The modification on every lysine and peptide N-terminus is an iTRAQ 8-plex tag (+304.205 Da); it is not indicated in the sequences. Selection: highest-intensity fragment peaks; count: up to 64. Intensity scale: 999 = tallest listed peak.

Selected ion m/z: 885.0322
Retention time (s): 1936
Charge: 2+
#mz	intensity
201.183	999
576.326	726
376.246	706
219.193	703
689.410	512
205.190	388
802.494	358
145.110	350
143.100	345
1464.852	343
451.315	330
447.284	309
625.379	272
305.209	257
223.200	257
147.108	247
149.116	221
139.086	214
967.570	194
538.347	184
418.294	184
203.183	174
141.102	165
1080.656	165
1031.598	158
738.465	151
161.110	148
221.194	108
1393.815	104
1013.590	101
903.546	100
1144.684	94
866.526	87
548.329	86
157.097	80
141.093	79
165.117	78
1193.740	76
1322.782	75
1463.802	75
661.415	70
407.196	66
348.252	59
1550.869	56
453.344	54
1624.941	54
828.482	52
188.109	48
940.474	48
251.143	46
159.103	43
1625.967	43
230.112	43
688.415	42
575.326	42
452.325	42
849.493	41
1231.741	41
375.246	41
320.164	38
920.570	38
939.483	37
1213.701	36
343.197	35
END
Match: AAEILTQLSSK [very strong]
Cleavages seen: 10 of 10
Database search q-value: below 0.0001
Order not shown by the fragments: none
Matched peaks: 230.112 [int(TQ)], 305.209 [tag ion], 343.197 [int(LTQ)], 348.252 [a1], 376.246 [b1], 447.284 [b2], 451.315 [y1], 538.347 [y2], 548.329 [a3], 576.326 [b3], 625.379 [y3], 661.415 [a4], 688.415 [y10-H2O²⁺], 689.410 [b4], 738.465 [y4], 802.494 [b5], 849.493 [y5-NH3], 866.526 [y5], 903.546 [b6], 967.570 [y6], 1013.590 [b7-H2O], 1031.598 [b7], 1080.656 [y7], 1144.684 [b8], 1193.740 [y8], 1213.701 [b9-H2O], 1322.782 [y9], 1393.815 [y10]

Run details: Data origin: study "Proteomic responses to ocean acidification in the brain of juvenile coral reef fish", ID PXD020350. The sample is from Acanthochromis polyacanthus. Digestion of the proteins employed trypsin. The mass spectrometer was Q Exactive HF.